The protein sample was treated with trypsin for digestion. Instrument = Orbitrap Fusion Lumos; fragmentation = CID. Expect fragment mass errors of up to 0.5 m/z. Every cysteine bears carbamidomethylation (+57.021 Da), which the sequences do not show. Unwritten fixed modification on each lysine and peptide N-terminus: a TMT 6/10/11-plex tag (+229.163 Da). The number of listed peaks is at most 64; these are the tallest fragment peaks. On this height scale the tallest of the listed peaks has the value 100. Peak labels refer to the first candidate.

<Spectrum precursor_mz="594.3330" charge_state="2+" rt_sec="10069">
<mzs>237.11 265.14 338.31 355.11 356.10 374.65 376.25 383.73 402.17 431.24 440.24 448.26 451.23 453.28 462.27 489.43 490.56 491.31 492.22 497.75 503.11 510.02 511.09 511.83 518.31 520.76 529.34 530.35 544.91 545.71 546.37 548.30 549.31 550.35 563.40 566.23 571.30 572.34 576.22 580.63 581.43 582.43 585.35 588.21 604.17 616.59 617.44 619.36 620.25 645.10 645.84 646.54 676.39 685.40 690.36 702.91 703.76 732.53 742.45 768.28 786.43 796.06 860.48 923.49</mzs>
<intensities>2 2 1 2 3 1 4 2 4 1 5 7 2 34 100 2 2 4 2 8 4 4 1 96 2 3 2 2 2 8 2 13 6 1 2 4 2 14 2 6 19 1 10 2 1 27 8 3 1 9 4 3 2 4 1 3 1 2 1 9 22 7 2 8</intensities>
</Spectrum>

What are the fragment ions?
265.14 = y2 +VF; 402.17 = y3 +H; 572.34 = b4; 685.40 = b5 +L; 786.43 = b6 +T; 923.49 = b7 +H; 462.27 = b7 2+; 511.83 = b8 2+ +V; 768.28 = b6-H2O; 453.28 = b7-H2O 2+; 585.35 = prec-H2O 2+

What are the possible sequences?
VGADLTHVF (confident)

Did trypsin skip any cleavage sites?
Zero.

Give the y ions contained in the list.
y2 and y3.

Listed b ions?
b4, b5, b6, b7 and b8.

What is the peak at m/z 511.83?
Peak m/z 511.83 -> b8 2+: the first 8 residues (VGADLTHV), charge 2+.